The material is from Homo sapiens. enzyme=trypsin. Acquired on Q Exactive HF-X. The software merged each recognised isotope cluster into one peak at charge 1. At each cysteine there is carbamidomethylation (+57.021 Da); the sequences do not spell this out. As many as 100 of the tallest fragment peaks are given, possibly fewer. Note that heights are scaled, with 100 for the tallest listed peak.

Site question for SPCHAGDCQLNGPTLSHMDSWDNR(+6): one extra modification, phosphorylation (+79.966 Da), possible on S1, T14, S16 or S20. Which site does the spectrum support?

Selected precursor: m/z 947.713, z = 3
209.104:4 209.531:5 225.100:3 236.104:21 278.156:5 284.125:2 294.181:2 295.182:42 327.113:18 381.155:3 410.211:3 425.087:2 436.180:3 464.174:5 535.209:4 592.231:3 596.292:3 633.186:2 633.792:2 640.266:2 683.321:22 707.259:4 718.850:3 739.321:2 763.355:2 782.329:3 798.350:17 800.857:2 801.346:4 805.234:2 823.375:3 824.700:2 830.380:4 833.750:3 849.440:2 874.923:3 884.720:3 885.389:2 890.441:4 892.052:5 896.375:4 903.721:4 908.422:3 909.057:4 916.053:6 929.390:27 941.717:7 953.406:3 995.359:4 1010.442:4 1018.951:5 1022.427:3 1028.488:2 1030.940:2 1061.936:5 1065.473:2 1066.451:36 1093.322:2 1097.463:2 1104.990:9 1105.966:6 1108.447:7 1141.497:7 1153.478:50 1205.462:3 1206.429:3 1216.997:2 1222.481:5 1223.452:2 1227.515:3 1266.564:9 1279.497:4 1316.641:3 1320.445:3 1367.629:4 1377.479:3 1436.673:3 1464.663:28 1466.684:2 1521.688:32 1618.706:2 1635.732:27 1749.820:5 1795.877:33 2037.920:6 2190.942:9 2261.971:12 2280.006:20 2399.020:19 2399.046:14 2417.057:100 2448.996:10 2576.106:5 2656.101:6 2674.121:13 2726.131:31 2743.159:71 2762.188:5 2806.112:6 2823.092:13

Assigned site S1: S(ph)PCHAGDCQLNGPTLSHMDSWDNR(+6). S1 accounts for y12 at 1464.663, y13 at 1521.688 and y21 at 2417.057, which T14 cannot do. On the basis of y9 at 1153.478, y13 at 1521.688 and y21 at 2417.057, the site that fits is S1, not S16. Fits S1, not S20: y8 at 1066.451, y9 at 1153.478 and y21 at 2417.057.

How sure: 99%
Peak labels: 209.104 [internal HA], 225.100 [internal SH], 278.156 [y2-NH3], 295.182 [y2], 327.113 [b3-H3PO4], 381.155 [internal HAGD], 410.211 [y3], 425.087 [b3], 464.174 [b4-H3PO4], 535.209 [b5-H3PO4], 592.231 [b6-H3PO4], 596.292 [y4], 633.186 [b5], 633.792 [y10^2], 683.321 [y5], 707.259 [b7-H3PO4], 798.350 [y6], 805.234 [b7], 874.923 [y15^2], 892.052 [y23^3], 929.390 [y7], 941.717 [precursor-H2O^3], 995.359 [b9-H3PO4], 1010.442 [y17-NH3^2], 1018.951 [y17^2], 1030.940 [b19-H3PO4^2], 1066.451 [y8], 1093.322 [b9], 1104.990 [y19^2], 1108.447 [b10-H3PO4], 1153.478 [y9], 1206.429 [b10], 1222.481 [b11-H3PO4], 1266.564 [y10], 1279.497 [b12-H3PO4], 1320.445 [b11], 1367.629 [y11], 1377.479 [b12], 1464.663 [y12], 1521.688 [y13], 1618.706 [y14-NH3], 1635.732 [y14], 2190.942 [y19-H2O], 2261.971 [y20-H2O], 2280.006 [y20], 2399.046 [y21-H2O], 2417.057 [y21], 2448.996 [b22-H3PO4], 2656.101 [y23-H2O], 2674.121 [y23]